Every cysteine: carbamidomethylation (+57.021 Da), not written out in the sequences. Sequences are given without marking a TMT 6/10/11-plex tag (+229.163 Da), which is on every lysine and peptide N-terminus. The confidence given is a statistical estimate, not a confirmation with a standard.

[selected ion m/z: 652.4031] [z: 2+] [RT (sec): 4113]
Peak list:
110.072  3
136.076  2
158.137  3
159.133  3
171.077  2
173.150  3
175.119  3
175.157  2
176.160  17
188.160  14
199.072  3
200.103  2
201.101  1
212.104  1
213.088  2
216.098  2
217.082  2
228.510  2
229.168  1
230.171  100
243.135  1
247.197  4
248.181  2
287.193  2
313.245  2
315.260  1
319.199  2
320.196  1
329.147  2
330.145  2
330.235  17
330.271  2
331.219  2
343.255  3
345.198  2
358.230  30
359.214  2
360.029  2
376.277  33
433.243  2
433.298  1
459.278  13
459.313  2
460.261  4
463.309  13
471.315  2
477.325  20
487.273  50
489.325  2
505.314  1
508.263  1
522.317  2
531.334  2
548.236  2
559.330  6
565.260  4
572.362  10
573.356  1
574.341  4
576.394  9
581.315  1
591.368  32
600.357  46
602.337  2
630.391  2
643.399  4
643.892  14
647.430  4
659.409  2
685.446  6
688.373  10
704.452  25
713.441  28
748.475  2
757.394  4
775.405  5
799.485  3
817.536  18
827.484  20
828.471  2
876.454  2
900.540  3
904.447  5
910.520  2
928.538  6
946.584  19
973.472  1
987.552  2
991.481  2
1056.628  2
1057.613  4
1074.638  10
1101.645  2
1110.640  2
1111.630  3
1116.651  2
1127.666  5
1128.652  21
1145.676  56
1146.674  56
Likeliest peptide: QELLNTK
Estimated confidence: confident, 99%
Other possibilities: -
Mods: only the fixed ones
Chemical formula: C52[13C]8H104N12[15N]2O17
Monoisotopic mass: 1302.7913 Da
Explained intensity: 59%
Protein: Hexokinase-1 (HXK1, P04806)
Termini: one end was not made by the enzyme
Stretches of unproven order: none
Peak identities: 230.171 -> cleaved tag, 487.273 -> b2, 600.357 -> b3, 376.277 -> y1, 591.368 -> y3, 358.230 -> b1, 713.441 -> b4, 704.452 -> y4, 827.484 -> b5, 477.325 -> y2, 946.584 -> y6, 817.536 -> y5, 330.235 -> a1, 643.892 -> precursor-NH3++, 459.278 -> a2, 572.362 -> a3, 685.446 -> a4, 928.538 -> b6, 643.399 -> precursor-H2O++, 574.341 -> y3-NH3, 799.485 -> a5, 900.540 -> a6, 910.520 -> b6-H2O, 216.098 -> int NT, 459.313 -> y2-H2O, 573.356 -> y3-H2O, 243.135 -> int EL

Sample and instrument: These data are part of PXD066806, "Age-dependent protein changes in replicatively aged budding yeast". The sample under study is from Saccharomyces cerevisiae. Conditions of this sample: strain: BY4743 (diploid); material: isolated nuclei. Cleaved with trypsin. Mass spectrometer: Q Exactive.